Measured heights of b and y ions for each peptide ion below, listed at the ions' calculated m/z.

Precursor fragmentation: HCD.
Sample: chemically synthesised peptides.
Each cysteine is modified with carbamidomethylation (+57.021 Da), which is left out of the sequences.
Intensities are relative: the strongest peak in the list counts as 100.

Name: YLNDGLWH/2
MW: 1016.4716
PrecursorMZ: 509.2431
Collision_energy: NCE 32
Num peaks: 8
156.077 100 y1
277.155 26 b2
342.156 97 y2
455.240 7 y3
512.262 37 y4
627.289 23 y5
741.331 93 y6
854.416 33 y7

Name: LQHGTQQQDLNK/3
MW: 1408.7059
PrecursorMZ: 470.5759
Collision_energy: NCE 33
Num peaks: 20
131.081 3 y2(2+)
147.113 76 y1
242.150 14 b2
261.156 94 y2
269.143 12 b5(2+)
333.172 45 b6(2+)
374.240 61 y3
379.209 33 b3
397.201 32 b7(2+)
436.230 18 b4
437.225 6 y7(2+)
489.267 100 y4
518.744 11 b9(2+)
537.278 58 b5
584.789 14 y10(2+)
617.325 61 y5
632.307 14 b11(2+)
665.337 50 b6
745.384 24 y6
793.395 19 b7

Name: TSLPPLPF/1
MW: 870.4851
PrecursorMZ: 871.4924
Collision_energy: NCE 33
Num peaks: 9
263.139 19 y2
302.171 1 b3
376.223 2 y3
399.224 3 b4
473.276 3 y4
496.277 6 b5
570.329 100 y5
609.361 7 b6
683.413 1 y6

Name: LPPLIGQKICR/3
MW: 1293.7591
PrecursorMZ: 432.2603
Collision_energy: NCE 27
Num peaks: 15
175.119 2 y1
211.144 16 b2
335.150 2 y2
381.208 2 y6(2+)
421.281 1 b4
437.750 11 y7(2+)
448.234 5 y3
494.292 7 y8(2+)
542.818 100 y9(2+)
576.329 3 y4
591.345 26 y10(2+)
704.387 1 y5
761.409 10 y6
874.493 6 y7
987.577 1 y8

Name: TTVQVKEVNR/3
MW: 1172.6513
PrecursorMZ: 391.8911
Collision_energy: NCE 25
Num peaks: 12
203.103 14 b2
289.162 3 y2
323.188 3 y5(2+)
372.722 7 y6(2+)
388.230 7 y3
436.751 17 y7(2+)
486.285 100 y8(2+)
517.273 14 y4
536.809 54 y9(2+)
645.368 15 y5
744.436 20 y6
872.495 6 y7

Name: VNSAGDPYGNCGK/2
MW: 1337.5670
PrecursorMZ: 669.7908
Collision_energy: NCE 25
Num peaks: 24
204.134 4 y2
214.119 36 b2
301.151 18 b3
364.165 6 y3
372.188 6 b4
398.176 6 y7(2+)
429.209 2 b5
455.690 1 y8(2+)
478.208 4 y4
484.201 2 y9(2+)
519.719 2 y10(2+)
535.229 16 y5
544.236 17 b6
563.235 13 y11(2+)
620.257 11 y12(2+)
698.293 4 y6
795.345 100 y7
804.352 3 b8
910.372 12 y8
967.394 47 y9
1038.431 19 y10
1125.463 39 y11
1135.447 1 b11
1239.506 3 y12

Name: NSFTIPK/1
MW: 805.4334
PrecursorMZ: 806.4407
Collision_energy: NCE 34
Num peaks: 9
147.113 11 y1
202.082 43 b2
244.166 100 y2
349.151 48 b3
357.250 16 y3
450.198 75 b4
458.297 6 y4
563.282 5 b5
605.366 2 y5

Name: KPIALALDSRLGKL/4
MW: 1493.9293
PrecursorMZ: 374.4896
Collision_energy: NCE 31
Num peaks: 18
132.102 10 y1
226.155 14 b2
260.197 5 y2
317.218 3 y3
337.221 23 y6(2+)
339.239 25 b3
394.735 38 y7(2+)
410.276 100 b4
430.302 1 y4
451.277 33 y8(2+)
486.795 19 y9(2+)
523.360 40 b5
586.404 2 y5
594.397 15 b6
673.436 23 y6
788.462 50 y7
901.547 5 y8
972.584 3 y9

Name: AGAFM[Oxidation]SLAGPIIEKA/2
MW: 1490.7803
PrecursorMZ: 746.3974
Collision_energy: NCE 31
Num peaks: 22
129.066 10 b2
200.103 49 b3
218.150 68 y2
347.193 54 y3
460.277 50 y4
494.207 21 b5
581.239 9 b6
646.850 12 y12(2+)
670.413 28 y6
694.323 15 b7
701.874 1 b14(2+)
727.435 90 y7
765.360 13 b8
798.472 100 y8
822.381 8 b9
911.556 31 y9
919.434 2 b10
998.588 84 y10
1032.518 10 b11
1145.623 44 y11
1274.645 4 b13
1292.692 5 y12

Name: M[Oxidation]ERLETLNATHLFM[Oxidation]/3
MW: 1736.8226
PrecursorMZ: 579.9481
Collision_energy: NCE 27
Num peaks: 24
166.053 45 y1
313.122 16 y2
338.160 13 b5(2+)
368.178 7 y6(2+)
388.684 36 b6(2+)
425.200 17 y7(2+)
426.206 8 y3
445.226 7 b7(2+)
481.742 7 y8(2+)
502.247 17 b8(2+)
537.766 13 b9(2+)
546.270 6 b4
563.265 14 y4
656.819 23 b11(2+)
664.312 25 y5
675.313 44 b5
713.361 28 b12(2+)
735.349 43 y6
776.361 100 b6
786.896 23 b13(2+)
849.392 93 y7
889.445 34 b7
962.476 6 y8
1003.488 6 b8

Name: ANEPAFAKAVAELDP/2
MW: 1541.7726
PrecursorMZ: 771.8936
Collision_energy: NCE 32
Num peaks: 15
116.071 100 y1
186.087 65 b2
231.098 59 y2
315.130 28 b3
483.220 5 b5
630.288 11 b6
701.325 14 b7
829.420 6 b8
900.457 15 b9
999.526 25 b10
1070.563 6 b11
1199.605 14 b12
1228.657 8 y12
1312.690 5 b13
1427.717 14 b14

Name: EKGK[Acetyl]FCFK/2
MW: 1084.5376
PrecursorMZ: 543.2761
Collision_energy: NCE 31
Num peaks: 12
147.113 16 y1
258.145 3 b2
294.181 16 y2
454.212 22 y3
478.755 31 y7(2+)
485.272 2 b4
601.280 35 y4
771.386 9 y5
792.371 2 b6
828.407 100 y6
939.439 3 b7
956.502 2 y7

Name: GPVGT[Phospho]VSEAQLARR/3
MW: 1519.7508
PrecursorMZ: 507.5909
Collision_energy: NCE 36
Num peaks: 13
155.081 100 b2
175.119 36 y1
254.150 8 b3
311.171 4 b4
357.722 23 y6(2+)
402.257 3 y3
465.759 35 y8(2+)
515.294 46 y9(2+)
643.400 4 y5
683.846 3 y12(2+)
714.437 6 y6
843.480 3 y7
930.512 9 y8